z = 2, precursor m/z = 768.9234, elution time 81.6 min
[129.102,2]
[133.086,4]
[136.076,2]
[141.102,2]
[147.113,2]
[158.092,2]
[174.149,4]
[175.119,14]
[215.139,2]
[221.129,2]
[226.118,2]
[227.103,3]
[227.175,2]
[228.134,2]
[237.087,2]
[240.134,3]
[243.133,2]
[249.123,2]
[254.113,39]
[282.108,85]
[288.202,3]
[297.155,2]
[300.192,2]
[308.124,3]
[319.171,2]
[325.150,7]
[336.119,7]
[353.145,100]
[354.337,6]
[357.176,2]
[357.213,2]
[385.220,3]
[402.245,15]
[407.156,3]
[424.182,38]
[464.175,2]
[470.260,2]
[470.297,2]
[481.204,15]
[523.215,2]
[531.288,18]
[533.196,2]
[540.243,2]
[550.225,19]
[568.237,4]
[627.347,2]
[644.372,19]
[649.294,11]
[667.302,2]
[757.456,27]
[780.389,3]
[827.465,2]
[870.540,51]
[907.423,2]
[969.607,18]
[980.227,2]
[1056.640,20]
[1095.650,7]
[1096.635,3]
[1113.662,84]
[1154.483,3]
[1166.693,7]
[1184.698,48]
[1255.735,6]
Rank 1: (+43.01)-N(+0.98)PPAGSVILLENLR
Conf.: 75%
Close rivals: none in contention
Assignments:
158.092: y(1)-NH3
175.119: y(1)
215.139: int(LE-CO)
226.118: int(PAG)
227.175: int(IL)
228.134: int(NL)
243.133: int(LE)
288.202: y(2)
300.192: int(SVI)
325.150: a(3)
336.119: b(3)-NH3
353.145: b(3)
357.176: int(LEN)
357.213: int(GSVI)
385.220: y(3)-NH3
402.245: y(3)
407.156: b(4)-NH3
424.182: b(4)
464.175: b(5)-NH3
470.260: int(LLEN)
481.204: b(5)
531.288: y(4)
540.243: a(6)
550.225: b(6)-H2O
568.237: b(6)
627.347: y(5)-NH3
644.372: y(5)
649.294: b(7)-H2O
667.302: b(7)
757.456: y(6)
780.389: b(8)
870.540: y(7)
969.607: y(8)
1056.640: y(9)
1095.650: y(10)-H2O
1096.635: y(10)-NH3
1113.662: y(10)
1166.693: y(11)-H2O
1184.698: y(11)

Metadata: This one is from Homo sapiens. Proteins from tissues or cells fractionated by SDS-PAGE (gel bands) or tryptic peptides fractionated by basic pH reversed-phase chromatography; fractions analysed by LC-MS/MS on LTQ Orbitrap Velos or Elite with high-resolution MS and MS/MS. The peptide ions were fragmented by HCD.